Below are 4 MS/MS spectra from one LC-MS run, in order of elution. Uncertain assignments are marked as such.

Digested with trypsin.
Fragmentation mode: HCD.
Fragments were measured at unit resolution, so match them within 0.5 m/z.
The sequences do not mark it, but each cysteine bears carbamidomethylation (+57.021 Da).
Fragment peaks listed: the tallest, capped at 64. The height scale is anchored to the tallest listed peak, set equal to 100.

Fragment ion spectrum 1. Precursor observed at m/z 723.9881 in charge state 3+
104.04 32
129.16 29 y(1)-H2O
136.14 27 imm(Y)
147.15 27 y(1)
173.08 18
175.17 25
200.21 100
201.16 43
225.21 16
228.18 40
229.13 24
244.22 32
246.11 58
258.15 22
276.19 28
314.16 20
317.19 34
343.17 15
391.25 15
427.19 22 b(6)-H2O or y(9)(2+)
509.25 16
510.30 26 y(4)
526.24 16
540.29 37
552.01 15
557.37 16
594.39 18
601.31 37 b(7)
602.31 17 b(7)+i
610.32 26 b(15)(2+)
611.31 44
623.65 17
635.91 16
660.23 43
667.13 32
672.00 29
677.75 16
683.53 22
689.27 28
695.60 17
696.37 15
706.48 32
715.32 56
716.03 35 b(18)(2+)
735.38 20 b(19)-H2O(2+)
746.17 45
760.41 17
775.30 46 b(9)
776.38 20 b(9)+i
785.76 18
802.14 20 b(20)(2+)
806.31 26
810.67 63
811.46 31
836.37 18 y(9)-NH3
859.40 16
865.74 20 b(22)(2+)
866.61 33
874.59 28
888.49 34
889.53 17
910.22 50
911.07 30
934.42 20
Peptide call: GGGGESRSSGAASSAPGGGDGAEYK with an M+1 precursor
Confidence in the match: about even

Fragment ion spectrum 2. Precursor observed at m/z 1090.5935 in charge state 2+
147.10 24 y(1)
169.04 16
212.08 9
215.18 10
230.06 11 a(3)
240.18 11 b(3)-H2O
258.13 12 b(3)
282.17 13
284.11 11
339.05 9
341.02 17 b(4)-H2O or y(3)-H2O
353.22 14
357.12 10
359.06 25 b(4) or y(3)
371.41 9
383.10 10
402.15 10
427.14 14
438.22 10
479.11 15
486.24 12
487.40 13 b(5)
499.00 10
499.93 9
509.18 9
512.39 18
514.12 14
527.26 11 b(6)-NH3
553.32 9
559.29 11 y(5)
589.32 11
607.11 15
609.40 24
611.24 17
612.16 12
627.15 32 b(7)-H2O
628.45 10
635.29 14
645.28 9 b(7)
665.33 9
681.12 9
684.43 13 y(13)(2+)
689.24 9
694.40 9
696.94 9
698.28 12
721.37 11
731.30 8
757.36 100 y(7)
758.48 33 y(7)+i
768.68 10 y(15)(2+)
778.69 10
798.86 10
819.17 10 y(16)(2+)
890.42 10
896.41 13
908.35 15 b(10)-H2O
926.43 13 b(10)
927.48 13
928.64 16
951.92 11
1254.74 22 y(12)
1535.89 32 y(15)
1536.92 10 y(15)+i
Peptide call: GSITQGTPALPQ(deam)TGIPTEALVK
Confidence in the match: highly likely
Bond coverage: 9 of 21
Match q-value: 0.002

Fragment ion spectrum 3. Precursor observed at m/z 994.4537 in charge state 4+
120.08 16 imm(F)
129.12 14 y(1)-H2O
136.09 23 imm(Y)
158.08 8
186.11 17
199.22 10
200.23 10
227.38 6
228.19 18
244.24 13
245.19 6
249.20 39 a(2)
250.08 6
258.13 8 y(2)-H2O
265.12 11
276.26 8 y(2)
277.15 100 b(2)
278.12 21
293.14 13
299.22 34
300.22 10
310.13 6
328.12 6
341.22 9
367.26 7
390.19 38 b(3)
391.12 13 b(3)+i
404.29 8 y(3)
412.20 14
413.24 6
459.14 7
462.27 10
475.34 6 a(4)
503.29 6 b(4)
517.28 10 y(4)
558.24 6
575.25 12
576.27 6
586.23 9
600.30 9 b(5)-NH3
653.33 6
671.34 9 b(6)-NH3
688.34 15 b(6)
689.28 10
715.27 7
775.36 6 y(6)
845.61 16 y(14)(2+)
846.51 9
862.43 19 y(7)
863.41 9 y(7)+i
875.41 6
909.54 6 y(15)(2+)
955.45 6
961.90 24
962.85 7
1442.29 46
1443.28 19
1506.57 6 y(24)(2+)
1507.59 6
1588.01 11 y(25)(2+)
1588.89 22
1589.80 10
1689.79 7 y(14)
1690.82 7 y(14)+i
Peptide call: FEIINAIYEPTEEECEW(kyn)KPDEEDEISEELKEK
Confidence in the match: less likely

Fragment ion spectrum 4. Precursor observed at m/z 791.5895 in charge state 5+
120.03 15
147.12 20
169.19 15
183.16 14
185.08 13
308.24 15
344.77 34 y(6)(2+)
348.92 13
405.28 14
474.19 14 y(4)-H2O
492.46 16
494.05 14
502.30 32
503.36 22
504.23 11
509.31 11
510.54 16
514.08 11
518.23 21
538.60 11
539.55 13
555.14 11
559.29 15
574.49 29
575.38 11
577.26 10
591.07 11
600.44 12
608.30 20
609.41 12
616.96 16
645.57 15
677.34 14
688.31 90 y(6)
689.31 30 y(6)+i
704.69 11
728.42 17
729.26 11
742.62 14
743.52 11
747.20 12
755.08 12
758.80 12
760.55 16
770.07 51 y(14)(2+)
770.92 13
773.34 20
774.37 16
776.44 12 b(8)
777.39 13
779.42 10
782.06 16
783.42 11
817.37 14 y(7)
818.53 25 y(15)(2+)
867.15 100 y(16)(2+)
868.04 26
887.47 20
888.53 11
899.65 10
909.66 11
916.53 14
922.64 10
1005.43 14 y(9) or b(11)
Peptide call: SMTNEAAAASAAAAAATEEPPPPLPPPPEPISTEPVETSR with an M+1 precursor
Confidence in the match: highly likely
Bond coverage: 6 of 39
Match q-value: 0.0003